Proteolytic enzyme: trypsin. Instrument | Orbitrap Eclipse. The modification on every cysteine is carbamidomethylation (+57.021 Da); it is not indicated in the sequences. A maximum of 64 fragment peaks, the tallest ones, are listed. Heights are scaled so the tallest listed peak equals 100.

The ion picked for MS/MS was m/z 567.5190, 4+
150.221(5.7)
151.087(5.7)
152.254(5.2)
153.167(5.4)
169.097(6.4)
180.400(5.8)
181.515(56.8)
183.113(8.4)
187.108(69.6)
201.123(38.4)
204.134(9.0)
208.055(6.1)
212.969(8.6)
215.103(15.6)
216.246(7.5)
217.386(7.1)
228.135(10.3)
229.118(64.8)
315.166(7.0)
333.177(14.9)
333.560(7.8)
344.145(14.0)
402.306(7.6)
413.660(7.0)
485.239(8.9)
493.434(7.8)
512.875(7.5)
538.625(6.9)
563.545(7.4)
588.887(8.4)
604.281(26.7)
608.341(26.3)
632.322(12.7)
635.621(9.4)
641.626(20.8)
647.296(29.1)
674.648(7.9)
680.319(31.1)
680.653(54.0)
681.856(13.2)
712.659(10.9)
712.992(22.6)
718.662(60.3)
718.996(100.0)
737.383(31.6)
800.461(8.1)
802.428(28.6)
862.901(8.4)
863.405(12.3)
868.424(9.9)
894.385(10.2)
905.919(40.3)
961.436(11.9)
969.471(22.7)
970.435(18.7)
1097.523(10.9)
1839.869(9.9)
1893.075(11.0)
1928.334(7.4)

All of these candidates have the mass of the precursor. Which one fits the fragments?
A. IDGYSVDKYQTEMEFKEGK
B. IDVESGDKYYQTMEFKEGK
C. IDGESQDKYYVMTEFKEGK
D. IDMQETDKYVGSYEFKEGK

B = IDVESGDKYYQTMEFKEGK. How many b and y ions match? 8 for A, 15 for B, 9 for C and 8 for D.

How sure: near certain
Peak annotations: 204.134 [y2], 333.177 [y3], 608.341 [y5], 737.383 [y6], 868.424 [y7], 969.471 [y8], 485.239 [y8(2+)], 1097.523 [y9], 905.919 [y15(2+)], 604.281 [y15(3+)], 970.435 [y16(2+)], 647.296 [y16(3+)], 680.319 [y17(3+)], 718.662 [y18(3+)], 229.118 [b2], 187.108 [y2-17], 315.166 [y3-18], 961.436 [y16-18(2+)], 201.123 [a2], 215.103 [int. DV], 344.145 [int. DVE], 680.653 [y17(3+) 13C], 718.996 [y18(3+) 13C]